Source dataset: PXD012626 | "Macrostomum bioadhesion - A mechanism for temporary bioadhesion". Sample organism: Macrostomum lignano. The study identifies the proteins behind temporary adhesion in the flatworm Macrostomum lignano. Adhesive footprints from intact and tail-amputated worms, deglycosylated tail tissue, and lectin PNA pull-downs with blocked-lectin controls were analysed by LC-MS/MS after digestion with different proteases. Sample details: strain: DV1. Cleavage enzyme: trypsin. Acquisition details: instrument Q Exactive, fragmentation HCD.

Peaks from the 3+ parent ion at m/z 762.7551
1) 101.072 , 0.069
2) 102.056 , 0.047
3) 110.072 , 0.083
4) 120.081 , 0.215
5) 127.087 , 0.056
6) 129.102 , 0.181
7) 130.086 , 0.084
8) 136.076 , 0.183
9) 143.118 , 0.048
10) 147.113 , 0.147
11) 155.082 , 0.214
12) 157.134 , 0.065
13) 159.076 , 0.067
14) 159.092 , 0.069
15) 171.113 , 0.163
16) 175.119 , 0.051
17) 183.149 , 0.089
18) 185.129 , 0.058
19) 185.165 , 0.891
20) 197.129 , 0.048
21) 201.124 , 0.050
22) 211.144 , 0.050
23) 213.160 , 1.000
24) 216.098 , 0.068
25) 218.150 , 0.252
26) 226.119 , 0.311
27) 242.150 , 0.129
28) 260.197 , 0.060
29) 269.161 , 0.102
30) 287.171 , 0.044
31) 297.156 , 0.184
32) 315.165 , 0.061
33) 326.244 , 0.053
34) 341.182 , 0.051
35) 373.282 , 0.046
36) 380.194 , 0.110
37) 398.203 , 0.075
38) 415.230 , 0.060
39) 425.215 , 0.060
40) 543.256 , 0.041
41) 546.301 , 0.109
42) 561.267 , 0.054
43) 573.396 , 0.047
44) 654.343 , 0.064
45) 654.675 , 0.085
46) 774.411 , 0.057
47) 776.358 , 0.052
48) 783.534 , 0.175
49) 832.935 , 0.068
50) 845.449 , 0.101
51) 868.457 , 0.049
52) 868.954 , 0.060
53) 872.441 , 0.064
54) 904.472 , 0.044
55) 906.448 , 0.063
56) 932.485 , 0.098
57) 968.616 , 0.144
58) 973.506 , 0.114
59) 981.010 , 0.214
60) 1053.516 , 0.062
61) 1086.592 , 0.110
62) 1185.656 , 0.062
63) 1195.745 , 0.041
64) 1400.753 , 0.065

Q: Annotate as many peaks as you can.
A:
y1: 147.113
y2: 218.150
y5: 546.301
y7: 774.411
y8: 845.449
y9: 973.506
y10: 1086.592
y11: 1185.656
y13: 1400.753
y15++: 832.935
y16++: 868.457
y18++: 932.485
y19++: 981.010
y19+++: 654.343
b2: 213.160
b3: 326.244
y1-H2O: 129.102
y1-NH3: 130.086
y2-NH3: 201.124
y3-H2O: 315.165
a2: 185.165
internal-PG-CO: 127.087
internal-PG: 155.082
internal-AL-CO: 157.134
internal-LP-CO: 183.149
internal-AL: 185.129
internal-LP: 211.144
internal-SQ: 216.098
internal-PGA: 226.119
internal-LQ: 242.150
internal-PGAA: 297.156
internal-PGAAT: 398.203
internal-PGAATY: 561.267
imm(Q): 101.072
imm(Y): 136.076
y19+++ isotope: 654.675
y16++ isotope: 868.954

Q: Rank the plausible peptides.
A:
1. VLLPGAATYSQVLQALDRGDAK | 99%